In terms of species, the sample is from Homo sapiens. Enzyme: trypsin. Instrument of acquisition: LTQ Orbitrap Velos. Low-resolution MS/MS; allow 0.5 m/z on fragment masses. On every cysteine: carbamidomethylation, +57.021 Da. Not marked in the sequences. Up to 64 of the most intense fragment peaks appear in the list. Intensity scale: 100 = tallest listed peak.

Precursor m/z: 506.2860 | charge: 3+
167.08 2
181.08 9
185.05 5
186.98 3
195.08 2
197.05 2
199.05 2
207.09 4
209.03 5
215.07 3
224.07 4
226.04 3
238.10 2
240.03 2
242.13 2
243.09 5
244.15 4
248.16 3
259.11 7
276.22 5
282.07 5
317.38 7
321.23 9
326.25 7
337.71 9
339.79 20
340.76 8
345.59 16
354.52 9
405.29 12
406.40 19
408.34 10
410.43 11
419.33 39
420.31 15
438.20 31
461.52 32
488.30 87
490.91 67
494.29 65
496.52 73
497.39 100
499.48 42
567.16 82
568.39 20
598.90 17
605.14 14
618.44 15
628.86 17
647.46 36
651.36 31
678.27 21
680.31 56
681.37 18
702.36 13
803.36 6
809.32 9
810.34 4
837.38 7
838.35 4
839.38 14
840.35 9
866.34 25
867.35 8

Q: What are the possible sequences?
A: IR[Label:13C(6)]NEK[Label:2H(4)]GEIEQER[Label:13C(6)] (0.99)

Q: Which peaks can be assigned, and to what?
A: 181.08 (y1) | 438.20 (y3) | 567.16 (y4) | 680.31 (y5) | 809.32 (y6) | 405.29 (y6++) | 866.34 (y7) | 499.48 (y8++) | 702.36 (y11++) | 276.22 (b2) | 651.36 (b5) | 326.25 (b5++) | 837.38 (b7) | 419.33 (b7++) | 259.11 (b2-NH3) | 410.43 (b7-H2O++) | 248.16 (a2) | 681.37 (y5 iso1) | 810.34 (y6 iso1) | 838.35 (b7 iso1) | 867.35 (y7 iso1)

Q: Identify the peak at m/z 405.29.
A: m/z 405.29 is identified as y6++, representing the last 6 residues (EIEQER), charge 2+.

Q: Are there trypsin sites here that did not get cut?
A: None were missed.

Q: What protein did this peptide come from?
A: Plasma membrane calcium-transporting ATPase 3 (ATP2B3, Q16720), residues 740 to 751 (not unique: other genes encoding it, 2).

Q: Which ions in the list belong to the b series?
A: b2, b5 and b7.